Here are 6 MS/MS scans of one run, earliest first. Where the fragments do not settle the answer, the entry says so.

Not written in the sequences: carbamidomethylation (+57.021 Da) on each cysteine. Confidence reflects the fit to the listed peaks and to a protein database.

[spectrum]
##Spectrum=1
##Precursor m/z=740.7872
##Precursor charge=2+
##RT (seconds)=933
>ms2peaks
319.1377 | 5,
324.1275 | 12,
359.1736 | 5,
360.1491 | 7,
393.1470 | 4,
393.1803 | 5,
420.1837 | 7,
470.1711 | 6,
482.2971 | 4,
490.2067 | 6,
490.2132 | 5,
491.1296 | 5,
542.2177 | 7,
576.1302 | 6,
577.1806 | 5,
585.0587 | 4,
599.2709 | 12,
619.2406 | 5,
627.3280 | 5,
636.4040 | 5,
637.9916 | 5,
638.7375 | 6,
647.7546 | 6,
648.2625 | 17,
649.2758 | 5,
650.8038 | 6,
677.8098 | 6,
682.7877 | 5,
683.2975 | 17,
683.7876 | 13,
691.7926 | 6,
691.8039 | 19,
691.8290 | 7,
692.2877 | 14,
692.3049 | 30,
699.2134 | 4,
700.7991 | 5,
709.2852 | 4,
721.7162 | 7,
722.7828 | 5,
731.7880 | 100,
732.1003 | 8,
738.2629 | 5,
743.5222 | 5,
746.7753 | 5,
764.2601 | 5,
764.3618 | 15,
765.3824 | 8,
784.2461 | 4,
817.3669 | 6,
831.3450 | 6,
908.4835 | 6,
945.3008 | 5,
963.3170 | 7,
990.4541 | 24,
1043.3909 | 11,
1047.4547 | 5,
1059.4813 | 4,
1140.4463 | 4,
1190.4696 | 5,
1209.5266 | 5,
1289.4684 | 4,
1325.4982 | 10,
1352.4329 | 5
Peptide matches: unassigned
Neutral mass: 1479.560 Da

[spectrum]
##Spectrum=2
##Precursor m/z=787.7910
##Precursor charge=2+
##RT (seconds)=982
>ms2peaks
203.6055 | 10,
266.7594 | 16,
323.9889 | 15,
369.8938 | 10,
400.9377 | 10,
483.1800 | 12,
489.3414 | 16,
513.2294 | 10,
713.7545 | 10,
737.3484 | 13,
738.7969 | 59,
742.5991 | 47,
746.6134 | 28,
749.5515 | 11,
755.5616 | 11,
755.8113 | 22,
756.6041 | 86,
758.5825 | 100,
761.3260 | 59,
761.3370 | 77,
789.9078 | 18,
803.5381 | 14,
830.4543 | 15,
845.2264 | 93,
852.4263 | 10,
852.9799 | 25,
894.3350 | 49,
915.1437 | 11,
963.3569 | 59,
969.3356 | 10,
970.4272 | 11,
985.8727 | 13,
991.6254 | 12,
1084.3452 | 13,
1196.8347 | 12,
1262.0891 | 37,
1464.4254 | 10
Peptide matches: none found
Neutral mass: 1573.567 Da

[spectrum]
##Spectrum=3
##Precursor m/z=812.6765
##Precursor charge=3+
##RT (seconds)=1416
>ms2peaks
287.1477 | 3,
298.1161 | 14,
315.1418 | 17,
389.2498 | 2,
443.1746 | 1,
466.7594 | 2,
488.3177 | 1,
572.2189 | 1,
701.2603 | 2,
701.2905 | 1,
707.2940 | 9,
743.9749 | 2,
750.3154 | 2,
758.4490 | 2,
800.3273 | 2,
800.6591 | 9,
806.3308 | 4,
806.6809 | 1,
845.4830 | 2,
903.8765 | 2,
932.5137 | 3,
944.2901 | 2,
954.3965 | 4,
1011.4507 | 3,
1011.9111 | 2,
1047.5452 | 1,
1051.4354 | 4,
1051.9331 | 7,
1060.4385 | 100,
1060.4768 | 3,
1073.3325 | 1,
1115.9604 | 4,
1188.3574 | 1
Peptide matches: unknown
Neutral mass: 2435.008 Da

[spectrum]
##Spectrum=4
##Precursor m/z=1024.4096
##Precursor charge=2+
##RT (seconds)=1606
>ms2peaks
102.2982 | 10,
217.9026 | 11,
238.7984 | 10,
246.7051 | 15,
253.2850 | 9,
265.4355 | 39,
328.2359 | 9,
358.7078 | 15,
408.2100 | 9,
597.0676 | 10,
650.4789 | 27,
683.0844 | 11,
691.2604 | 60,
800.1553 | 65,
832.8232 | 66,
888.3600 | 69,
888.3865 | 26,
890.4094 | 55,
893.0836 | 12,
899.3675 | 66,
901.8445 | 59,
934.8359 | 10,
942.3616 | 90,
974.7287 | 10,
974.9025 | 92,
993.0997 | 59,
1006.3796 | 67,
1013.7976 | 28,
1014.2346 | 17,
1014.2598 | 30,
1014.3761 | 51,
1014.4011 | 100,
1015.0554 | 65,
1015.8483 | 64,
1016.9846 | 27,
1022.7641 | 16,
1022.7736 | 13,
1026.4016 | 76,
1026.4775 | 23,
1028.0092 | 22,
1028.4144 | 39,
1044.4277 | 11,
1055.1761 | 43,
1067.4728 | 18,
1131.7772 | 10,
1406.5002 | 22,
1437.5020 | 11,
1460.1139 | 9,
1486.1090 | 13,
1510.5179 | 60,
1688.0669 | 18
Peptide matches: unidentified
Neutral mass: 2046.805 Da

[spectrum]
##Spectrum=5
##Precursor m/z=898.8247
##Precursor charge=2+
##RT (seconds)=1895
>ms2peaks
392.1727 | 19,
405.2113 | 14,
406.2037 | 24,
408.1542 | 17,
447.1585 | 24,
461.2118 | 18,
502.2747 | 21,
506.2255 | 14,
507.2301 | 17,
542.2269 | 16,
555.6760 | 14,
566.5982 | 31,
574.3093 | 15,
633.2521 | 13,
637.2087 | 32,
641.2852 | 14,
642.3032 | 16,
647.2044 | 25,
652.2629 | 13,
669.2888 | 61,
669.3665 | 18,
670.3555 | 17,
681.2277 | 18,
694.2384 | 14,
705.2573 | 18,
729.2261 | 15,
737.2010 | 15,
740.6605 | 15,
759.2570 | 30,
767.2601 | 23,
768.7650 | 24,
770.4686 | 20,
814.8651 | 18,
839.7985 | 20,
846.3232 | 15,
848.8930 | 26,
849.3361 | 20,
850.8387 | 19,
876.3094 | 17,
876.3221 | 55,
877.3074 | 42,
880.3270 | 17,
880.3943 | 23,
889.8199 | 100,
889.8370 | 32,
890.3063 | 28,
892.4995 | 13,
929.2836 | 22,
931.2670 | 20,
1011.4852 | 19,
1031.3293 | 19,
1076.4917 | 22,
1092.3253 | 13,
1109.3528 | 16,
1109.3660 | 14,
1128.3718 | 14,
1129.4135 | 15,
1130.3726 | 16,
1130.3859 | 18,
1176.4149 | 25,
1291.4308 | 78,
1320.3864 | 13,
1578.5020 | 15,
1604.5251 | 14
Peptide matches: not identified
Neutral mass: 1795.635 Da

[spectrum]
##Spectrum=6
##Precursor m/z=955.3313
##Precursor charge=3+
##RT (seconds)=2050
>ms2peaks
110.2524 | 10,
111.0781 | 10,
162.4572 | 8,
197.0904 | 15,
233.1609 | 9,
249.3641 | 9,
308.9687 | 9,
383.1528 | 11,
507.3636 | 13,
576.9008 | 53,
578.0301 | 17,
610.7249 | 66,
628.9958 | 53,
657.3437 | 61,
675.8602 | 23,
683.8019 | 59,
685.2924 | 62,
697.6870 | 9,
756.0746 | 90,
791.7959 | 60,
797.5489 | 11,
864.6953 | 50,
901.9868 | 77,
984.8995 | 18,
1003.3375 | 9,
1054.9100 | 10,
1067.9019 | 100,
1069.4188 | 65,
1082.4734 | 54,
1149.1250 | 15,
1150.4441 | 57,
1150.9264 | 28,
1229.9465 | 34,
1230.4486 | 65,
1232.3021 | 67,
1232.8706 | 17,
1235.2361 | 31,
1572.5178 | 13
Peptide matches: unknown
Neutral mass: 2862.972 Da

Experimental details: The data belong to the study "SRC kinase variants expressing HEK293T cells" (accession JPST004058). Taxonomy: Homo sapiens. Recorded for this sample: strain: HEK293T; material: cell lysate; extract: TiO2 phosphopeptide enrichment. Proteins were digested with trypsin.